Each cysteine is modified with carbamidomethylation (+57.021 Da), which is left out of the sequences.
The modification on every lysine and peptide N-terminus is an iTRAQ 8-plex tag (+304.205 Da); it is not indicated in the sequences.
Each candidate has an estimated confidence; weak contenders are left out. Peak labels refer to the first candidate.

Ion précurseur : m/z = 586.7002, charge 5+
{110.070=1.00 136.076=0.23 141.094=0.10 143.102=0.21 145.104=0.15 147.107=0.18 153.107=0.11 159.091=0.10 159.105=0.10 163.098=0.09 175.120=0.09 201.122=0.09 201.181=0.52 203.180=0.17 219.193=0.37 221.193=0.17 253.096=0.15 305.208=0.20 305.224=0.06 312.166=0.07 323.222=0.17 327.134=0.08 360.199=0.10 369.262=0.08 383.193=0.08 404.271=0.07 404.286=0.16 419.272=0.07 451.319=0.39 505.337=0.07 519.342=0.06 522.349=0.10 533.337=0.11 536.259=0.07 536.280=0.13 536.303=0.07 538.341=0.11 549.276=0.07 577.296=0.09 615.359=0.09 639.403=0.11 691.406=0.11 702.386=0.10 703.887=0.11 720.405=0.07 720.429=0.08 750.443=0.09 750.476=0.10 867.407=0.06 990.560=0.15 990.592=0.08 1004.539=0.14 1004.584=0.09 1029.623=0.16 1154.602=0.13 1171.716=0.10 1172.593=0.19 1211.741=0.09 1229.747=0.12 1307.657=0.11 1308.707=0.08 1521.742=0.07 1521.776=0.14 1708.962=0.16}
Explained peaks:
m/z 175.12: y1
m/z 990.56: y5
m/z 1307.66: y8
m/z 703.89: y9^2
m/z 1521.78: y10
m/z 404.29: b1
m/z 533.34: b2
m/z 691.41: b4
m/z 536.28: b7^2
m/z 1172.59: b8
m/z 1154.60: b8-H2O
m/z 505.34: a2
m/z 110.07: immonium H
m/z 136.08: immonium Y
Proposed peptide: VETGHQDTVHDVAMDYYGKR
Reliability: 0.90
Elemental formula: C113[13C]14H197N35[15N]2O40S | Theoretical neutral mass: 2928.4650 Da | Precursor mass error: -0.1 ppm | Explained intensity: 30%

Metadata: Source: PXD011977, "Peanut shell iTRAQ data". The sample under study is from Arachis hypogaea. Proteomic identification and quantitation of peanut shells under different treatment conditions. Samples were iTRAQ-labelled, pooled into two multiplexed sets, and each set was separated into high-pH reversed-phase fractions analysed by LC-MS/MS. Recorded for this sample: run type: fraction series; material: shell; extract: high-pH reversed-phase peptide fraction; itraq channels: mixed treatment conditions. The protease used was trypsin. Data were collected on TripleTOF 5600.